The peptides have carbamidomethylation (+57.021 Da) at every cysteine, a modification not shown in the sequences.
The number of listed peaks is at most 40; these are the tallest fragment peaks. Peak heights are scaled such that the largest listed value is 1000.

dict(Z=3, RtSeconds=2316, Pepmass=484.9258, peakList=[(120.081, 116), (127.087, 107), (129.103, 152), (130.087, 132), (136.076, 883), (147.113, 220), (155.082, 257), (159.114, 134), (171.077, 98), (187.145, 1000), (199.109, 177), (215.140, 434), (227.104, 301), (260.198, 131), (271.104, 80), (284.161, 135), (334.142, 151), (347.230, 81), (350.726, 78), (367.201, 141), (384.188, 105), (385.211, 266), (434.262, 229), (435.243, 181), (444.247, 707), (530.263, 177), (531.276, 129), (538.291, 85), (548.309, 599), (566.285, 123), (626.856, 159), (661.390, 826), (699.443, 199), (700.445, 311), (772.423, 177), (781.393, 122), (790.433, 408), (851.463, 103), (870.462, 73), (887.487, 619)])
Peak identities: {"147.113": "y1", "260.198": "y2", "347.230": "y3", "434.262": "y4", "548.309": "y5", "661.390": "y6", "790.433": "y7", "887.487": "y8", "444.247": "y8++", "215.140": "b2", "566.285": "b5", "129.103": "y1-H2O", "130.087": "y1-NH3", "531.276": "y5-NH3", "772.423": "y7-H2O", "870.462": "y8-NH3", "435.243": "y8-H2O++", "284.161": "b3-H2O", "385.211": "b4-H2O", "187.145": "a2", "538.291": "a5", "199.109": "internal PE-CO", "227.104": "internal PE", "136.076": "Y immonium"}
Peptide call: TLSTYPELNSSIK
Reliability: 0.99
Formula: C64H105N15O23 | Mass error: +3.3 ppm | Cleavages seen: 9 of 12 | Taxon: Homo sapiens | Order not fixed by the main ion series: T1-L2, S3-Y5

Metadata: Organism: Homo sapiens. Acquired with HCD fragmentation.